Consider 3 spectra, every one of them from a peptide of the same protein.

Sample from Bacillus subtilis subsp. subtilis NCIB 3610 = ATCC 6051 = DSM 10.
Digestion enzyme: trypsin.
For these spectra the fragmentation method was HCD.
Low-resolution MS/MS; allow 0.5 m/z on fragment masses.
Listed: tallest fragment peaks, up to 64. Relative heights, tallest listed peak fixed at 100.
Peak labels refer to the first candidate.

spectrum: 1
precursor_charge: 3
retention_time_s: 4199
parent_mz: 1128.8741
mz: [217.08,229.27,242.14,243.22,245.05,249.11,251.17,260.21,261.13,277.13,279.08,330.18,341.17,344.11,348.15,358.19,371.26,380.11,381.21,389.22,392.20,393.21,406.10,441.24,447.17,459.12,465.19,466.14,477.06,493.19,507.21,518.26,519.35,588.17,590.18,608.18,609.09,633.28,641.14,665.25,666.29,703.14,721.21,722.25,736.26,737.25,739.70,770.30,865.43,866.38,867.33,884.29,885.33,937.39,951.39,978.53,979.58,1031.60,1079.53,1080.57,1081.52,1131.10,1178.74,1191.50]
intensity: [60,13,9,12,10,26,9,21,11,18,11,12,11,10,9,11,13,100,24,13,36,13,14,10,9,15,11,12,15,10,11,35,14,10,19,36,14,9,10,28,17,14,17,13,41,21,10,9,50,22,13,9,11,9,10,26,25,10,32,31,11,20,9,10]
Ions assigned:
ion	m/z
b2	217.08
y2-H2O	242.14
y2	260.21
b3	380.11
b3 13C	381.21
y3	389.22
a4	465.19
b4	493.19
y4	518.26
y4 13C	519.35
b5-H2O	590.18
b5	608.18
b5 13C	609.09
y5	665.25
y6	736.26
y6 13C	737.25
y7	865.43
b7	884.29
y8	978.53
b18^2+	1031.60
y9	1079.53
y10-NH3	1191.50
Proposed peptide: TDYIDLYQLHGGTIEDNIDETIEAFEELK
Reliability: secure, 99%

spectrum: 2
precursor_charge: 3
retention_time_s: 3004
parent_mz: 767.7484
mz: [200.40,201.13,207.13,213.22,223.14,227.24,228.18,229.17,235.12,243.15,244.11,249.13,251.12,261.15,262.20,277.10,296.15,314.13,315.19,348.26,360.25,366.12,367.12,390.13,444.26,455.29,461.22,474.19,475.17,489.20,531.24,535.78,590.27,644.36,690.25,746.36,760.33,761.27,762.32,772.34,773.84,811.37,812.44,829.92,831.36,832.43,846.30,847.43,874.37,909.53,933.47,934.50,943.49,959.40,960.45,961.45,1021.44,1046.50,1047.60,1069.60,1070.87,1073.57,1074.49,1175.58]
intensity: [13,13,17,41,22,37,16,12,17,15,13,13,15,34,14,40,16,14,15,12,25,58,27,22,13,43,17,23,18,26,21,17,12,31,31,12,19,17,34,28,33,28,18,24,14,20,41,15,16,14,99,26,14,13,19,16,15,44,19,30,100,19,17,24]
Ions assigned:
ion	m/z
b3-NH3	366.12
y10^3+	390.13
y4	444.26
y5	531.24
y6	644.36
y13^2+	746.36
y7	772.34
b6	811.37
b6 13C	812.44
b13^2+	829.92
y8	909.53
y16^2+	960.45
b8	1021.44
y18^2+	1073.57
Proposed peptide: RPEEWLPLLEEHQISVVAR
Reliability: secure, 99%

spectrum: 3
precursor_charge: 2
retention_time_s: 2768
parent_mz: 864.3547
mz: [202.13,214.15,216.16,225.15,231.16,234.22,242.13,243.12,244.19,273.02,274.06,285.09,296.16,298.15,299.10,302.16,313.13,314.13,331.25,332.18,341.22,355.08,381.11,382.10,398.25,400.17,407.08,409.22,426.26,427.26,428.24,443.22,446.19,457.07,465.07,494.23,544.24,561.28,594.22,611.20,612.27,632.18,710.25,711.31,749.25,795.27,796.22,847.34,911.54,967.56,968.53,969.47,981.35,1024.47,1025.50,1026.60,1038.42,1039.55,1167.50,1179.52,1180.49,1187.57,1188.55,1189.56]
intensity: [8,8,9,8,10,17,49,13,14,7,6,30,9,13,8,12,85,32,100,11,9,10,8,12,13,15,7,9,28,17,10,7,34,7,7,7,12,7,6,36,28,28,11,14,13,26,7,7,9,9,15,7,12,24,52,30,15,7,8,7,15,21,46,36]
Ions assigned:
ion	m/z
y2-H2O	216.16
y2	234.22
b2	302.16
y3-H2O	313.13
y3	331.25
y4	446.19
b4-NH3	457.07
b5	561.28
y5	632.18
y6	795.27
y6 13C	796.22
y7	981.35
y8	1038.42
y8 13C	1039.55
y9	1167.50
Proposed peptide: WDDGSEGWYWDPSK
Reliability: secure, 99%

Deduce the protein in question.
Uncharacterized oxidoreductase YqkF (yqkF, P54569).

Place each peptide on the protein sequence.
WDDGSEGWYWDPSK (81-94), TDYIDLYQLHGGTIEDNIDETIEAFEELK (110-138), RPEEWLPLLEEHQISVVAR (178-196).

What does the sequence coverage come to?
Coverage: 62 of 306 residues, 20%.